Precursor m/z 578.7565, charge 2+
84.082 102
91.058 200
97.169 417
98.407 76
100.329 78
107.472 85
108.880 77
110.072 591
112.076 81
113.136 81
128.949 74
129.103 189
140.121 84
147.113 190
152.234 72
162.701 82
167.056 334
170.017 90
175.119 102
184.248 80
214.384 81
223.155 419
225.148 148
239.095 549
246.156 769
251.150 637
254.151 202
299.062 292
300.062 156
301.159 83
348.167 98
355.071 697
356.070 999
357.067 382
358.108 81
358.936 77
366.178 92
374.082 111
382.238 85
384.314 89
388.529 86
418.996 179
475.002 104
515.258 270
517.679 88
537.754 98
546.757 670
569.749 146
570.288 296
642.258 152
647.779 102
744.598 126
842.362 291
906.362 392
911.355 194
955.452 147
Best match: HLDEM[Oxidation]PGDAR
How sure: 99%
Mods: oxidation on M5 | Formula: C46H73N15O18S | Calculated monoisotopic mass: 1155.4979 Da | Precursor neutral mass: 1155.498 Da
Fragment assignments: Imm-H = 110.072 | y(1) = 175.119 | a(2) = 223.155 | y(2) = 246.156 | b(2) = 251.150 | b(3)-H2O = 348.167 | b(3) = 366.178 | y(5) = 515.258 | parent-CH4SO^2 = 546.757 | parent-H2O^2 = 569.749 | b(5) = 642.258 | y(8)-CH4SO = 842.362 | y(8) = 906.362 | b(8) = 911.355 | y(9)-CH4SO = 955.452

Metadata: Taxon: Drosophila melanogaster. Recorded for this sample: strain: S2R+; material: cells; genotype: control knockdown (lacZ dsRNA). Peptides were produced with trypsin as the protease. Setup: Q Exactive Plus, HCD.